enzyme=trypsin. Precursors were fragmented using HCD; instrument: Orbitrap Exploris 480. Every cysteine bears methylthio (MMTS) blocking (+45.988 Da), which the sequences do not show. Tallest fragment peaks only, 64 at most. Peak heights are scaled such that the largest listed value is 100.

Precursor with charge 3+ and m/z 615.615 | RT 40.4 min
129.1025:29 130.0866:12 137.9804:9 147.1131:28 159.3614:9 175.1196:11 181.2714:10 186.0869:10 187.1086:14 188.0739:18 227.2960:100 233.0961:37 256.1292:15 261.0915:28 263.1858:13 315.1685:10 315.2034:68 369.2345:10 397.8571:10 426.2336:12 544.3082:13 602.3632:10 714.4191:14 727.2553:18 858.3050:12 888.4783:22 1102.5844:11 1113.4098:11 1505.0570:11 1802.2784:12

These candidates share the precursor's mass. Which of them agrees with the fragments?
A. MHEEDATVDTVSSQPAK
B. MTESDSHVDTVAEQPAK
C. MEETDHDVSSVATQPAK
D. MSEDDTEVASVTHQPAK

Answer: C
Matches (b and y ions) = 2 for A, 3 for B, 8 for C and 2 for D.

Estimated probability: 0.99
Fragment matches: y1-H2O (129.1025), y1-NH3 (130.0866), y1 (147.1131), int. VS (187.1086), a2 (233.0961), b2 (261.0915), y3 (315.2034), y4-NH3 (426.2336), y5 (544.3082), y7 (714.4191), b7 (858.3050), y9 (888.4783), y11 (1102.5844), b10-H2O (1113.4098)